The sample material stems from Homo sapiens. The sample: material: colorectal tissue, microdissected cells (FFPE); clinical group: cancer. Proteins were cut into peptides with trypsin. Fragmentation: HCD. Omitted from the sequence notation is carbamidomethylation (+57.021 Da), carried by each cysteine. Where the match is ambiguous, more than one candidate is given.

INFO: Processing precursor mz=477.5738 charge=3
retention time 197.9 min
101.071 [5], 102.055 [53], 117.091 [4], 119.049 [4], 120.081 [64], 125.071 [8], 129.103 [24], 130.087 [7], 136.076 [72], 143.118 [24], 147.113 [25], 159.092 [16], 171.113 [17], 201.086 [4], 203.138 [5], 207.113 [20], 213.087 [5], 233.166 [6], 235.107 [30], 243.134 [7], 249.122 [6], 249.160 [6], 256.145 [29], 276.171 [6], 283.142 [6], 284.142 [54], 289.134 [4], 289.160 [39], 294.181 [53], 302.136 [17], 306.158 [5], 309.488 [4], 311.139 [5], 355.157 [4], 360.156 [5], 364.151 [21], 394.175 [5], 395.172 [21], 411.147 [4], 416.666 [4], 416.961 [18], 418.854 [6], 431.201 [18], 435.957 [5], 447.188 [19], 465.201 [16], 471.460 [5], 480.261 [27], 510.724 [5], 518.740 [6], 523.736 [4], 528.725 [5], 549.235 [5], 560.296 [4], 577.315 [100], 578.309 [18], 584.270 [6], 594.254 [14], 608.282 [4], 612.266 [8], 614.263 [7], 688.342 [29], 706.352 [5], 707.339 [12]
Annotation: y4 = 577.315, imm(Y) = 136.076, imm(F) = 120.081, y2 = 294.181, imm(E) = 102.055, y4^2+ = 289.160, b2 = 235.107, y5-H2O = 688.342, y3 = 480.261, y1 = 147.113, y1-H2O = 129.103, b3 = 364.151, a2 = 207.113, b4-H2O = 447.188, int AET = 302.136, b4 = 465.201, imm(W) = 159.092, b5-H2O = 594.254, b6-H2O = 707.339, b5 = 612.266, int LE = 243.134, y1-NH3 = 130.087, int TF = 249.122, a5 = 584.270, y2-H2O = 276.171, y5 = 706.352, int AE = 201.086
Likeliest peptide: YAETFLEPWFK
Probability: 99%
Chemical formula: C72H95N13O18; Error: +5.4 ppm; Explained intensity: 67%; Backbone bonds with an ion: 9 of 10; From protein: THUMP domain-containing protein 1 (THUMPD1, Q9NXG2); Location: 179-189; Protein's organism: Homo sapiens; Neutral mass: 1429.700 Da